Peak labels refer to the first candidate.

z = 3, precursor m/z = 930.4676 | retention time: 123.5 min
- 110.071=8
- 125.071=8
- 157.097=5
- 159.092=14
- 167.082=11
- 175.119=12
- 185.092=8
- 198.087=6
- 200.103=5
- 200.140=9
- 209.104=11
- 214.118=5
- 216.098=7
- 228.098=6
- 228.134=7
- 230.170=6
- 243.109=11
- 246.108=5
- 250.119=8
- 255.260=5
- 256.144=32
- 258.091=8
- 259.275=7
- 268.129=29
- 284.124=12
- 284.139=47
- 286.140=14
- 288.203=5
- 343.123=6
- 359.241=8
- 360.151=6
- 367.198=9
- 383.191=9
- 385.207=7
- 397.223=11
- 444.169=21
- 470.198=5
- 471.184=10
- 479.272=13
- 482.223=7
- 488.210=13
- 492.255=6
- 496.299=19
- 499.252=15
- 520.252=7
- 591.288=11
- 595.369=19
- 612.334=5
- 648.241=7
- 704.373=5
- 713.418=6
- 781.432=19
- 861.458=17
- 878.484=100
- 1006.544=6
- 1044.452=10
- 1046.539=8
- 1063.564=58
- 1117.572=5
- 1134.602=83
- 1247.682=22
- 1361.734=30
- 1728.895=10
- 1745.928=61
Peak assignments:
ion	m/z
y1+ +R	175.119
y2+ +L	288.203
y3+ +A	359.241
y4+ +H	496.299
y5+ +V	595.369
y7+ +GE	781.432
y8+ +P	878.484
y9+ +Q	1006.544
y10+ +G	1063.564
y11+ +A	1134.602
y12+ +I	1247.682
y13+ +N	1361.734
y17+	1745.928
b3+ +SGT	246.108
b4+ +N	360.151
b5+ +Q	488.210
b6+ +C[Carbamidomethyl]	648.241
b9+ +PWI	1044.452
y4-NH3+	479.272
y8-NH3+	861.458
y10-NH3+	1046.539
y11-NH3+	1117.572
y17-NH3+	1728.895
b3-H2O+	228.098
b4-NH3+	343.123
b5-H2O+	470.198
b5-NH3+	471.184
int(PS-CO)	157.097
int(PS-H2O)	167.082
int(PS)	185.092
int(TN-H2O)	198.087
int(NI-CO)	200.140
int(HA)	209.104
int(VN)	214.118
int(TN)	216.098
int(NI)	228.134
int(NQ)	243.109
int(PW-CO)	256.144
int(C[Carbamidomethyl]P)	258.091
int(PST-H2O)	268.129
int(PGE)	284.124
int(PW)	284.139
int(PST)	286.140
int(PGEV)	383.191
int(PSTV)	385.207
int(PWI)	397.223
int(C[Carbamidomethyl]PW)	444.169
int(PSTVN)	499.252
int(PGEVH)	520.252
int(PGEVHA)	591.288
int(PSTVNI)	612.334
imm H	110.071
imm W	159.092
Sequences that fit:
#1 SGTNQC[Carbamidomethyl]PWIPSTVNIAGQPGEVHALR (99%)
Modifications: carbamidomethylation on C6 | Elemental formula: C120H189N37O38S | Precursor mass error: +3.4 ppm | Explained intensity: 93% | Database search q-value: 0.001 | Protein's organism: Mytilus galloprovincialis | Neutral mass: 2788.381 Da | Stretches of unproven order: S1-T3, P7-I9, P10-V13, G20-E21

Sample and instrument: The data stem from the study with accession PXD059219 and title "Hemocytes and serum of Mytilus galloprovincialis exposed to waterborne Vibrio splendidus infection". The material is from Mytilus galloprovincialis. Experimental condition: run type: fraction series; material: hemocytes; tmt mix: 5 control and 5 Vibrio splendidus infected pools; fraction: high pH fraction 4. Protease for the digest: trypsin. The instrument in this experiment was LTQ Orbitrap Elite.